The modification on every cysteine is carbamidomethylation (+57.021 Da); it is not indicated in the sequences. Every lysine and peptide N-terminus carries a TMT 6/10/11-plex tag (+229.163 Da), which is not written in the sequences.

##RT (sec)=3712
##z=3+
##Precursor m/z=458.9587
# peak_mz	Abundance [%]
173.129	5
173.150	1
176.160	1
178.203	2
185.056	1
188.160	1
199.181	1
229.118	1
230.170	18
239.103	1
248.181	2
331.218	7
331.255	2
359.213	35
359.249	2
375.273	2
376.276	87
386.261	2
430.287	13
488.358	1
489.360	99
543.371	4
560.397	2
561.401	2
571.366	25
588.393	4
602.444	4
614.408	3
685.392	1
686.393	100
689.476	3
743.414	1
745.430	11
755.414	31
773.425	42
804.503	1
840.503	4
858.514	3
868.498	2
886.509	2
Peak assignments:
mz,ion
376.276,y1 +K
489.360,y2 +I
602.444,y3 +I
689.476,y4 +S
804.503,y5 +D
359.213,b1 +E
571.366,b3 +VI
686.393,b4 +D
773.425,b5 +S
886.509,b6 +I
359.249,y1-NH3
755.414,b5-H2O
868.498,b6-H2O
331.218,a1
430.287,a2
543.371,a3
745.430,a5
858.514,a6
229.118,int ID
230.170,cleaved tag
Interpretation: EVIDSIIK
P(correct): 0.99
Modified residues: only the fixed ones
Monoisotopic mass: 1373.8536 Da
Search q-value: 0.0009
Protein: Histidine ammonia-lyase (Hal, P35492)
Location: 151-158

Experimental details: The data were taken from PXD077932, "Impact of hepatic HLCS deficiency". This one is from Mus musculus. Sample conditions: run type: fraction series; material: liver; genotype: Hlcs floxed; time: 24 h fasted; tmt mix: eGFP-injected control and iCre-injected Hlcs liver knockout; fraction: 5. Enzymatic digestion was performed using trypsin. Acquisition details: instrument Orbitrap Fusion Lumos, fragmentation HCD.